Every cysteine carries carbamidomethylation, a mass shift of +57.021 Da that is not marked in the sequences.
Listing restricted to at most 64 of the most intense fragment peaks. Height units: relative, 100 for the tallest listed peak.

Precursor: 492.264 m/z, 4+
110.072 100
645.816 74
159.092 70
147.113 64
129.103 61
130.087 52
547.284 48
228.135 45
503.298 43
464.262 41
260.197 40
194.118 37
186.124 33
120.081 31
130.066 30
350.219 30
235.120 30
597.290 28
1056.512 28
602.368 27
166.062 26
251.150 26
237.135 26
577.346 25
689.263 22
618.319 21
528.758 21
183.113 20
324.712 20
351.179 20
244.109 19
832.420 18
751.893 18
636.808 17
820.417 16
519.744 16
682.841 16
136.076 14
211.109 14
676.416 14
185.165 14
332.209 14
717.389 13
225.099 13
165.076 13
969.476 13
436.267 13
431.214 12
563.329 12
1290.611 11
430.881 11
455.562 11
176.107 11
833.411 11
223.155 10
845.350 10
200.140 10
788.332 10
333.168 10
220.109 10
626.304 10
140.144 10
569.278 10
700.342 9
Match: LNVHLVPHSHDDVGWLK (99%)
Mods: none; Molecular formula: C90H136N26O24; Calculated mass: 1965.0221 Da; Share of listed intensity explained: 75%; Bonds covered: 15 of 16; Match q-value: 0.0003; Protein: Alpha-mannosidase (RchiOBHm_Chr2g0176491, A0A2P6S6R7); Residues: 40-56; Order not fixed by the main ion series: G14-W15
Matched peaks: immonium H (110.072), y1-H2O+ (129.103), y1-NH3+ (130.087), y1+ (147.113), immonium W (159.092), a2+ (200.140), b2-NH3+ (211.109), internal HL-CO (223.155), internal HS (225.099), b2+ (228.135), internal PH (235.120), internal VH (237.135), internal GW (244.109), internal HL (251.150), y2+ (260.197), internal VHL (350.219), internal NVH (351.179), y11+++ (430.881), y11+++ 13C (431.214), a4+ (436.267), b12+++ (455.562), b4+ (464.262), y4+ (503.298), y9++ (528.758), y14+++ (547.284), b5+ (577.346), y10++ (597.290), y5+ (602.368), y16+++ (618.319), y11-H2O++ (636.808), y11++ (645.816), b6+ (676.416), b12++ (682.841), internal PHSHDD (689.263), y6+ (717.389), y13++ (751.893), y14++ (820.417), y7+ (832.420), y8+ (969.476), y9+ (1056.512)

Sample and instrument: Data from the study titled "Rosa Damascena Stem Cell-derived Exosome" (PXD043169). Sample organism: Rosa x damascena. Proteolysis was carried out with trypsin. The data come from Q Exactive.